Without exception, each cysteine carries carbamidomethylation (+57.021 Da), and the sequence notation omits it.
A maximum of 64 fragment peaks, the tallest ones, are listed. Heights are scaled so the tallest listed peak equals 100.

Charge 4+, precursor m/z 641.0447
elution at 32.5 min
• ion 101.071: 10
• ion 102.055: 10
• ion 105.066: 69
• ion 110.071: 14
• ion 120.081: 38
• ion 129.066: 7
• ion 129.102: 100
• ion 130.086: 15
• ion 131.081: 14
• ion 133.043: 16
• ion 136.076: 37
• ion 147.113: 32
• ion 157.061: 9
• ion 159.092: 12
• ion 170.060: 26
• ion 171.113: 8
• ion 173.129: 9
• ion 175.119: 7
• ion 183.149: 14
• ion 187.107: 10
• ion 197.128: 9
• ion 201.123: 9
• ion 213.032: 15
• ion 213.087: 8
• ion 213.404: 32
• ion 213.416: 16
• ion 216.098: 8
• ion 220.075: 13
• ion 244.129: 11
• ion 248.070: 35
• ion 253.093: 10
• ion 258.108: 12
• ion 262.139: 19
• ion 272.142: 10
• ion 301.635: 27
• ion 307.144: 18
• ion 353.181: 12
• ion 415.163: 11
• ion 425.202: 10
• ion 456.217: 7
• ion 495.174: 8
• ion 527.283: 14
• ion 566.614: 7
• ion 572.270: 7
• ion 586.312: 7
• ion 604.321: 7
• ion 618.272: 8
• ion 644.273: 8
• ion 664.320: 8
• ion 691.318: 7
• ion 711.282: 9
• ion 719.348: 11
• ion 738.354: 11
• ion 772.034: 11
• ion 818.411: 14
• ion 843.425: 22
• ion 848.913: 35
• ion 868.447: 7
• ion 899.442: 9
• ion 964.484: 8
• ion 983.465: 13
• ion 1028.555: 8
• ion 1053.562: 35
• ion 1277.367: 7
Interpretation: SCTGN(+0.98)DKTPECEKPIGTLFYDK (strong, 90%)
PTMs: deamidation on N5; Chemical formula: C109H169N27O40S2; Mass error: +1.4 ppm; Cleavages seen: 11 of 21; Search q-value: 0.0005; Order taken from the database: S1-C2, N5-K7, P9-K13, P14-I15, G16-L18
Peak assignments: 102.055 is imm E, 120.081 is imm F, 129.102 is y1-H2O, 130.086 is y1-NH3, 133.043 is imm C(cam), 136.076 is imm Y, 147.113 is y1, 220.075 is a2, 244.129 is y2-H2O, 248.070 is b2, 262.139 is y2, 425.202 is y3, 527.283 is y9++, 572.270 is y4, 644.273 is internal-PECEK, 719.348 is y18+++, 738.354 is y19+++, 772.034 is y20+++, 843.425 is y7, 848.913 is y14++, 899.442 is y15++, 1053.562 is y9

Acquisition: Species of origin: Xenopus laevis. The study characterises the protein composition of calvaria (frontoparietal) bone from metamorphic Xenopus laevis tadpoles, to compare variation between sister proteins produced by gene duplication. Bone matrix proteins were extracted sequentially with guanidine (E1) and then EDTA (E2) and analysed by shotgun proteomics. Stage NF60 calvaria cleaned with collagenase/trypsin and dried, chondroitinase-treated, then extracted sequentially with 4 M guanidine (E1) and 0.5 M EDTA (E2). SP3 cleanup and trypsin digestion, reversed-phase nanoLC on UltiMate 3000 with Q Exactive HF-X, HCD. Sample details: material: calvaria bone (frontoparietal); time: stage NF60 (metamorphic tadpole). Proteolytic enzyme: trypsin. Mass spectrometer Q Exactive HF-X, fragmentation HCD.